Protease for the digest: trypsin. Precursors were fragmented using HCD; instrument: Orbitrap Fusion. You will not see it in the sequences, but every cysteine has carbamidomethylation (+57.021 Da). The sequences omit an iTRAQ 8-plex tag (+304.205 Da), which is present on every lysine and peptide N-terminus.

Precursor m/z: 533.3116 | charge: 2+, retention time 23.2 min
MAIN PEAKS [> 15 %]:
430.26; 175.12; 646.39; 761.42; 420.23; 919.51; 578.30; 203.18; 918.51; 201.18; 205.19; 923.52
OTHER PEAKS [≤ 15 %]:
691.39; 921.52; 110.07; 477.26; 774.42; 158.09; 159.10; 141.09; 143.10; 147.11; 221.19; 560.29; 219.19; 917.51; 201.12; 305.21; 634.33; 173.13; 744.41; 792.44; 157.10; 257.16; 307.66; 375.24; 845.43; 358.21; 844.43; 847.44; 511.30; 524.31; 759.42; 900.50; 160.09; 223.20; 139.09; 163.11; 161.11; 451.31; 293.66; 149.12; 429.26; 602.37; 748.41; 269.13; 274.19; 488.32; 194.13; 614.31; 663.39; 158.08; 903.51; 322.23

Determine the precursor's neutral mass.
In daltons, 1064.609, from (m/z − 1.00728) × 2.

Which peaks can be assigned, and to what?
m/z 175.12: y1+
m/z 274.19: y2+
m/z 375.24: y3+
m/z 488.32: y4+
m/z 646.39: y6+
m/z 420.23: b1+
m/z 477.26: b2+
m/z 578.30: b3+
m/z 691.39: b4+
m/z 792.44: b5+
m/z 158.09: y1-NH3+
m/z 257.16: y2-NH3+
m/z 358.21: y3-NH3+
m/z 560.29: b3-H2O+
m/z 774.42: b5-H2O+
m/z 524.31: p-H2O++

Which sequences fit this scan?
DGTITVR
Match confidence: 98%

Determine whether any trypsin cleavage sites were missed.
No missed sites.

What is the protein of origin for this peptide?
Filamin C (FLNC, A0A8D0QL10), residues 1835 to 1841; number of other genes with the same peptide: 8.

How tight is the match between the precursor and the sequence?
The computed m/z is 533.3139; the error is therefore -4.3 ppm.

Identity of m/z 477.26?
m/z 477.26 is identified as b2+, representing the first 2 residues (DG), charge 1+.